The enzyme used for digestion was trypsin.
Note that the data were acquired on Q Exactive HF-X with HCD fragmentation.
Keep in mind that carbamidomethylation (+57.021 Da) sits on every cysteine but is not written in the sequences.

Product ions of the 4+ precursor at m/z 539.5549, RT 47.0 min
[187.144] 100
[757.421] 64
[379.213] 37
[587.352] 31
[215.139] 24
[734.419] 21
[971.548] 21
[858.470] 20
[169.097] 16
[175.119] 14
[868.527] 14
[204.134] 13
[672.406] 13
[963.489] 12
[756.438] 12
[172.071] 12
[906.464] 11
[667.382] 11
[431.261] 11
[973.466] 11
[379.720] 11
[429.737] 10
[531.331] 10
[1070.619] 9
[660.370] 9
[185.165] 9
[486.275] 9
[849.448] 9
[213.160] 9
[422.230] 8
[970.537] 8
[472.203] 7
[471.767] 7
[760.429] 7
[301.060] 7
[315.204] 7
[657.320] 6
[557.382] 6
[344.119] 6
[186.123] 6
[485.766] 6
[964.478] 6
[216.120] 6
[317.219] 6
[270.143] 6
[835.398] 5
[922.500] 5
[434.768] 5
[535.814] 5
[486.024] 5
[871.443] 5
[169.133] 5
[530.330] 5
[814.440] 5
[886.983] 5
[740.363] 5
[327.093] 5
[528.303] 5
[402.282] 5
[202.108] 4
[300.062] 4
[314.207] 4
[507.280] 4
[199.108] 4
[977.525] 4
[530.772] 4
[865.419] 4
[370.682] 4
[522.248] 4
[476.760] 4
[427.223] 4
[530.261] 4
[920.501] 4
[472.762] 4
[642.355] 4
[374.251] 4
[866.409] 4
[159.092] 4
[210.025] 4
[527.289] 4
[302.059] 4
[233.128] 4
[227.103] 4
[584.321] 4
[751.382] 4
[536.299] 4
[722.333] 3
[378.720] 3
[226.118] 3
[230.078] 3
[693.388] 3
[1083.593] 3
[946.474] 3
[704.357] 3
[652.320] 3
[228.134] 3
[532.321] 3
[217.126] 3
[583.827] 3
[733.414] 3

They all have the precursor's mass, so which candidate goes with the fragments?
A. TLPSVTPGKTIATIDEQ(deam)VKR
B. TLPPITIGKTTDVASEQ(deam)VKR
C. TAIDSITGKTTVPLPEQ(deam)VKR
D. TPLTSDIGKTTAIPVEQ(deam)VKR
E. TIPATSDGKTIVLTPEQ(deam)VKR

Choice E, TIPATSDGKTIVLTPEQ(deam)VKR.

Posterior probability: 0.98
Peak annotations:
187.144	a2+
757.421	y6+
379.213	y6++
215.139	b2+
971.548	y8+
858.470	y7+
169.097	int. PA
175.119	y1+
429.737	y7++
531.331	y4+
1070.619	y9+
660.370	y5+
185.165	int. IV-CO
486.275	y8++
213.160	int. IV
472.203	int. PATSD
186.123	int. GK
270.143	int. PAT
922.500	y17++
535.814	y9++
486.024	y18++++
871.443	b9+
886.983	y16++
402.282	y3+
314.207	int. TIV
199.108	int. TP
427.223	b9-H2O++
642.355	y5-H2O+
227.103	int. PE
584.321	b12-NH3++
583.827	b12-H2O++